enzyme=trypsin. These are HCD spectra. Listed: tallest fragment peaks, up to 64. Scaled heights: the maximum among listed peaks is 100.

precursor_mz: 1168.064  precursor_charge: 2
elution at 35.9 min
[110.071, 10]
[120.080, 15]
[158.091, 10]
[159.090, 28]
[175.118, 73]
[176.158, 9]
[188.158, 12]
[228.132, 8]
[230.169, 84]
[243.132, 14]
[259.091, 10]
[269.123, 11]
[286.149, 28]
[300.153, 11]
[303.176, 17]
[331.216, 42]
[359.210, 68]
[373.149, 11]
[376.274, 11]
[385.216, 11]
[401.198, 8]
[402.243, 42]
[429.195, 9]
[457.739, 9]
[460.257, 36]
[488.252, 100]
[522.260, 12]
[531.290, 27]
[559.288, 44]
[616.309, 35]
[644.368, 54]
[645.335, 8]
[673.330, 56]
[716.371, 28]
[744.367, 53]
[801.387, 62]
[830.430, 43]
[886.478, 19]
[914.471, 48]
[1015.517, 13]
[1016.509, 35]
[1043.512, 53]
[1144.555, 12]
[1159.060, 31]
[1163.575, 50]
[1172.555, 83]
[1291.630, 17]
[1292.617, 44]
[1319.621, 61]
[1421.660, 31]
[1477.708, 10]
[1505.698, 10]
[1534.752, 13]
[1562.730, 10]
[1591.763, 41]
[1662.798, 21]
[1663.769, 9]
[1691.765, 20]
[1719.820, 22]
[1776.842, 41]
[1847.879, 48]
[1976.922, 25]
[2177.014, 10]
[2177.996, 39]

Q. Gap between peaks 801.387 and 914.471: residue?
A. Measured gap 113.084 versus residue mass 113.084: a match to leucine or isoleucine (L/I).

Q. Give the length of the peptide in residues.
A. 19 residues long.

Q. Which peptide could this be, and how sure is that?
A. [TMT6plex]-EEAGGAGLEEFWGELEVQR
Certainty: almost certain

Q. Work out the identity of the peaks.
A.
488.252,b2+
230.169,whole tag
1172.555,b10+
175.118,y1+
359.210,b1+
801.387,b7+
1319.621,b11+
673.330,b5+
644.368,y5+
1043.512,b9+
744.367,b6+
1163.575,y9+
1847.879,y17+
914.471,b8+
1292.617,y10+
559.288,b3+
830.430,y7+
331.216,a1+
402.243,y3+
1591.763,y13+
1776.842,y16+
460.257,a2+
1016.509,y8+
616.309,b4+
1159.060,prec-H2O++
1421.660,y11+
159.090,W immonium
286.149,y2-NH3+
716.371,a6+
1976.922,y18+
1719.820,y15+
1662.798,y14+
1691.765,b14+
886.478,a8+
303.176,y2+
1291.630,a11+
120.080,F immonium
243.132,internal-LE
1534.752,y12+
1015.517,a9+
1144.555,a10+
300.153,internal-GLE
385.216,y3-NH3+
373.149,internal-WGE
1505.698,b12+
1477.708,a12+
1562.730,b13+
158.091,y1-NH3+
259.091,internal-EE
429.195,internal-GLEE
1663.769,a14+
228.132,internal-VQ
645.335,a5+